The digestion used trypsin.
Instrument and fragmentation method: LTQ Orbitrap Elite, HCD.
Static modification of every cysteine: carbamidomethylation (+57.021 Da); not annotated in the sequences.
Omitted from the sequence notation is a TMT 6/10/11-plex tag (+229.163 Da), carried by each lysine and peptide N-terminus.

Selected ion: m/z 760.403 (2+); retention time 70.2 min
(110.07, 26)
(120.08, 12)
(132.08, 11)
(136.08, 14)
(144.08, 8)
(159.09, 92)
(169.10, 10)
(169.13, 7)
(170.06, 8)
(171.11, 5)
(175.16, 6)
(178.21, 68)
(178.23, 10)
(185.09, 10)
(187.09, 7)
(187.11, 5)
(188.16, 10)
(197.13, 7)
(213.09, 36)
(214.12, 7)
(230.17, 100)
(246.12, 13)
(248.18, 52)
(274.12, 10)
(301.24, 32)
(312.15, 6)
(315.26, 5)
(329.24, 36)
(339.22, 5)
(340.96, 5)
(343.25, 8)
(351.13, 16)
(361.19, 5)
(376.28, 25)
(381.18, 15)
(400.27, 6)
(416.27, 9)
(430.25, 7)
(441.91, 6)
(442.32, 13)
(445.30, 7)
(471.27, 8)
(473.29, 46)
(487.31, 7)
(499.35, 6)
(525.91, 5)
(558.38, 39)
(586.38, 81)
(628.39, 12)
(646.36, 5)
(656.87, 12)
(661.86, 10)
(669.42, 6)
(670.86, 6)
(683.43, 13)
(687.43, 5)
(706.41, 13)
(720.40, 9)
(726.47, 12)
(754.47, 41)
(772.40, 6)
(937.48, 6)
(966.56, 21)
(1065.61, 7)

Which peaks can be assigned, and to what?
329.24 (b1), 416.27 (b2), 473.29 (b3), 586.38 (b4), 683.43 (b5), 754.47 (b6), 966.56 (b8), 1065.61 (b9), 301.24 (a1), 445.30 (a3), 558.38 (a4), 726.47 (a6), 312.15 (int PDV), 381.18 (int PAPD), 136.08 (immonium Y), 159.09 (immonium W), 230.17 (intact tag)

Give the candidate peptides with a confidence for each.
- VSGLPAPDVSWY - 99%

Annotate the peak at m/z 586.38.
It is b4 at m/z 586.38: the first 4 residues (VSGL), charge 1+.

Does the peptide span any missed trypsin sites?
It has none.

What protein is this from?
Myotilin (Myot, Q9JIF9), residues 271 to 282.

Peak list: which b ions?
b1, b2, b3, b4, b5, b6, b8 and b9.